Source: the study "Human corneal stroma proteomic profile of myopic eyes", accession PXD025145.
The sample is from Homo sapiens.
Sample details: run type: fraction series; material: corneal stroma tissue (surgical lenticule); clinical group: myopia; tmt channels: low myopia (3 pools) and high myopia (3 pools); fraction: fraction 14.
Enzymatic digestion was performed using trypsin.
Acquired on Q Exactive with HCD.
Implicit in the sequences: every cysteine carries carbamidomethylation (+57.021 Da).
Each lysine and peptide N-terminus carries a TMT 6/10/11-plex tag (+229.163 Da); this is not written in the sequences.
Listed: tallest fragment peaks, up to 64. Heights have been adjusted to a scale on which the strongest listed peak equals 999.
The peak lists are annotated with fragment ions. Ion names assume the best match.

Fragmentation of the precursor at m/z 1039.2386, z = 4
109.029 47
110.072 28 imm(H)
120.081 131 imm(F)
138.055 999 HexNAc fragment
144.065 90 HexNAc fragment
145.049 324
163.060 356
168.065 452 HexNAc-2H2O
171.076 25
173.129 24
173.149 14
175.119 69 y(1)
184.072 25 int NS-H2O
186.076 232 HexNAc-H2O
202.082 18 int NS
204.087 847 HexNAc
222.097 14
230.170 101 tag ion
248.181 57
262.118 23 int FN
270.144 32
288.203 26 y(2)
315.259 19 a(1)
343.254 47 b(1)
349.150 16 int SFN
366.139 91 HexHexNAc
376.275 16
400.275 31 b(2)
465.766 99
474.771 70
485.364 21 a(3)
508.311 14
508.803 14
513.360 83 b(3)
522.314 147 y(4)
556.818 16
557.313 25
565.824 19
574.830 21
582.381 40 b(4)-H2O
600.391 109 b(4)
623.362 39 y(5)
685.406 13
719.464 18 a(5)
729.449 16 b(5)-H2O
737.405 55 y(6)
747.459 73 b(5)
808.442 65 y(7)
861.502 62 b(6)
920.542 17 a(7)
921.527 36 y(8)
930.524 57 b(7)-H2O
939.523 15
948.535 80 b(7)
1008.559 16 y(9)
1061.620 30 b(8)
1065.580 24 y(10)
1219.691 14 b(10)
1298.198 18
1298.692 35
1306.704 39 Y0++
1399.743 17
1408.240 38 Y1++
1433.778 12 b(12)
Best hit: LGLSFNSISAVDN(+1540.53)GSLANTPHLR at M+1 - 90%
Modifications: an N-glycan of composition HexNAc2Hex7 on N13 | Formula: C169[13C]4H283N34[15N]O81 | Theoretical neutral mass: 4151.9206 Da | Share of listed intensity explained: 77% | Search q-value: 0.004 | Protein match: Decorin (DCN, P07585) | Organism: Homo sapiens | Observed mass: 4152.925 Da (M+1 peak) | Stretches of unproven order: S9-A10, V11-D12, P20-H21